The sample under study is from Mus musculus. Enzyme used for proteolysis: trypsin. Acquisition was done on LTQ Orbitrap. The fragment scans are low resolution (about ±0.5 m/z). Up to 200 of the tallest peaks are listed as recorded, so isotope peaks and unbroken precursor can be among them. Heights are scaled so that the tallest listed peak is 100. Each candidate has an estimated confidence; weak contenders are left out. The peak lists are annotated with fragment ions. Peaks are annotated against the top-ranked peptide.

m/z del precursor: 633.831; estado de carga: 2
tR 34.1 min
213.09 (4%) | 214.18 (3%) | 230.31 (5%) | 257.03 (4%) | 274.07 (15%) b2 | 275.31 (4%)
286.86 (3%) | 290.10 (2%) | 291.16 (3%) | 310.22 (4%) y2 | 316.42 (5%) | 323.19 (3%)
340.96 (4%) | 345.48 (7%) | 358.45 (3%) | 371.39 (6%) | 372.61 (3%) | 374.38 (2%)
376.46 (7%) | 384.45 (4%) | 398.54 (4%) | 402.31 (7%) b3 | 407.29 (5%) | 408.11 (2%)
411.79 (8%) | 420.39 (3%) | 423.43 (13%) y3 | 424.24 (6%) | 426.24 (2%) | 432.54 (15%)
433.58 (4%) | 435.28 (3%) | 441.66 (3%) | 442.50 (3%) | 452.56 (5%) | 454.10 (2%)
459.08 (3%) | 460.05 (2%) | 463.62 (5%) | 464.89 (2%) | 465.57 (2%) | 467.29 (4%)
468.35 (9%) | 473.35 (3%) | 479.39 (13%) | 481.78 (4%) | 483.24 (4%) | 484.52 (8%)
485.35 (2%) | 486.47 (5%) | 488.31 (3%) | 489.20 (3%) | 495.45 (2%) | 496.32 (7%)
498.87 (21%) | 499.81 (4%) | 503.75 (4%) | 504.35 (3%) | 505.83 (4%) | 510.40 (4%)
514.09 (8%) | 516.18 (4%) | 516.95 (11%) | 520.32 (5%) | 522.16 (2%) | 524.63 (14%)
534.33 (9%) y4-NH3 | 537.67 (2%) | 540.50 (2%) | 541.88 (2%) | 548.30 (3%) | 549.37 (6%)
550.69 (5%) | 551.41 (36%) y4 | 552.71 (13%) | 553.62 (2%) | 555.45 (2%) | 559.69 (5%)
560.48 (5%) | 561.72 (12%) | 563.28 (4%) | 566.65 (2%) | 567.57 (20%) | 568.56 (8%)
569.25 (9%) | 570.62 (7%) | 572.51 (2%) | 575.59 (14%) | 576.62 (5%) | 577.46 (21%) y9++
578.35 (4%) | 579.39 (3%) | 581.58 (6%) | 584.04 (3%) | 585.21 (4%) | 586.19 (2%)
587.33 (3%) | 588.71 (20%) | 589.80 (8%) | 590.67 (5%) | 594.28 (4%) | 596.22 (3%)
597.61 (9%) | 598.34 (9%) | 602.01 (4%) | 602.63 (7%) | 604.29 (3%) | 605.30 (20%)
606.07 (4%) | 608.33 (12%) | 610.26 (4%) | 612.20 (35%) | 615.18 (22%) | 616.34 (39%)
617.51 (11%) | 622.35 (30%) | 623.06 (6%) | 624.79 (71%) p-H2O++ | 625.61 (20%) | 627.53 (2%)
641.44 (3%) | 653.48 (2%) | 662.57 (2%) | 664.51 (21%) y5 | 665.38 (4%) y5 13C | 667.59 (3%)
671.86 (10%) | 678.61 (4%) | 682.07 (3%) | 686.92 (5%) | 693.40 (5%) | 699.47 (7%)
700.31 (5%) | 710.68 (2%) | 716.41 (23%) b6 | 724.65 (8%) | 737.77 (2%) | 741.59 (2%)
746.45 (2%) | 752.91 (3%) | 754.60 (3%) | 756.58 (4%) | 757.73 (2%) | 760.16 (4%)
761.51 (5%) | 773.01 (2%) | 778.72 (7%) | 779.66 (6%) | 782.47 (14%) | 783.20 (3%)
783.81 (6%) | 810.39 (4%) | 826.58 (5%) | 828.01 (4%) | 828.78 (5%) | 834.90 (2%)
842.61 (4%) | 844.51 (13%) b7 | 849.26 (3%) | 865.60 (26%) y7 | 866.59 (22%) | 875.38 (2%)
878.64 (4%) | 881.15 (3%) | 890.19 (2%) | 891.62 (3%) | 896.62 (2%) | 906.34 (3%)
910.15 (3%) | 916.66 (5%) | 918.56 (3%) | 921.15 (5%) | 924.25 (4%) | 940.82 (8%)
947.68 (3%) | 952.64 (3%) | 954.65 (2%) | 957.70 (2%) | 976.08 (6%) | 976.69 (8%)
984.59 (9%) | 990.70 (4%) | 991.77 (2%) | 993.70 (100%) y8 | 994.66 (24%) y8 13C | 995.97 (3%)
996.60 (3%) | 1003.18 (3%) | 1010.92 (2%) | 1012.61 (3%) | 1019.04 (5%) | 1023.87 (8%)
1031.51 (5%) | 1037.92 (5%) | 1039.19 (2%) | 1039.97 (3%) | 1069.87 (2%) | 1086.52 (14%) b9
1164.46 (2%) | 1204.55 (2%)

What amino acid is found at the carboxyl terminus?
R (arginine).

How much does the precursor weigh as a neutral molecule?
Neutral mass: 1265.647 Da; formula: (m/z − 1.00728) × 2.

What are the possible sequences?
1. IC[Carbamidomethyl]QSNLQLER[Label:13C(6)] [confident]

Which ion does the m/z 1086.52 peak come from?
m/z 1086.52, ion b9, the first 9 residues (ICQSNLQLE), charge 1+.

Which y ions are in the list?
y2, y3, y4, y5, y7, y8 and y9.

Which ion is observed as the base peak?
The ion at m/z 993.70 is y8, corresponding to the last 8 residues (QSNLQLER), charge 1+.